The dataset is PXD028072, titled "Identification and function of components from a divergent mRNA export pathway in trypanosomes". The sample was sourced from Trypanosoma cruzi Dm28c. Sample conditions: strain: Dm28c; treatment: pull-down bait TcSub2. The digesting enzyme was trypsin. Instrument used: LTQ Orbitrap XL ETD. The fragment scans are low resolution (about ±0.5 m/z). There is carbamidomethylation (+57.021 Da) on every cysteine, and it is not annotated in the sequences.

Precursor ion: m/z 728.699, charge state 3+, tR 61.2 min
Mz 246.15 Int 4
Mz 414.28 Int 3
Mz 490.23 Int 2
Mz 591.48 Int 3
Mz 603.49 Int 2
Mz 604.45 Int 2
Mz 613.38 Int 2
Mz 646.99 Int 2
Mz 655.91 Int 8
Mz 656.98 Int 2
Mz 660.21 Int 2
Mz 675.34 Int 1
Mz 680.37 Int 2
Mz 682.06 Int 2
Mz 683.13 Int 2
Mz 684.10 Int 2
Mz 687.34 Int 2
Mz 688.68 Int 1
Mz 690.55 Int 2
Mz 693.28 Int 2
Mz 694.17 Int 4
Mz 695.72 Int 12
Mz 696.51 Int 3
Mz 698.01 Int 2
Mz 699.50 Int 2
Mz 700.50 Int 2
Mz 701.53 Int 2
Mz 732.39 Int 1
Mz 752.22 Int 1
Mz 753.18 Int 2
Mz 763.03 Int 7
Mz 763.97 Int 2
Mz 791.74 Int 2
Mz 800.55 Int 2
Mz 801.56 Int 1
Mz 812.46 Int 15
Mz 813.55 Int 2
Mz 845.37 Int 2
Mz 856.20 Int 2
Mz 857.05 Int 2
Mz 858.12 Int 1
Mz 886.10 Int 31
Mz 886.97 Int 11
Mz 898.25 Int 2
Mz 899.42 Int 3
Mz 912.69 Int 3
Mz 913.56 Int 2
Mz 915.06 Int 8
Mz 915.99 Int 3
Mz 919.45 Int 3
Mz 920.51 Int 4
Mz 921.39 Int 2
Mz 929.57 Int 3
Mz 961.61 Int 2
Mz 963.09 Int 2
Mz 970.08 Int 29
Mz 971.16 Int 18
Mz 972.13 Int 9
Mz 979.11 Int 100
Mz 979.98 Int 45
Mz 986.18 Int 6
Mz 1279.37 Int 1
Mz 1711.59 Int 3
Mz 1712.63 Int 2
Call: VKWFVVDEFDRCLEDVK (confidence 0.99)
Elemental formula: C100H150N24O29S
Bond coverage: 11 of 16
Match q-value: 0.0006
Protein: RNA helicase (TCDM_04204, V5B1V6)
Observed mass: 2183.075 Da
Annotated peaks: 246.15 (y2); 490.23 (y4); 919.45 (y7); 591.48 (y9^2+); 655.91 (y10^2+); 763.03 (y12^2+); 812.46 (y13^2+); 886.10 (y14^2+); 979.11 (y15^2+); 695.72 (y16^3+); 414.28 (b3); 912.69 (b14^2+); 970.08 (b15^2+ or y15-18^2+)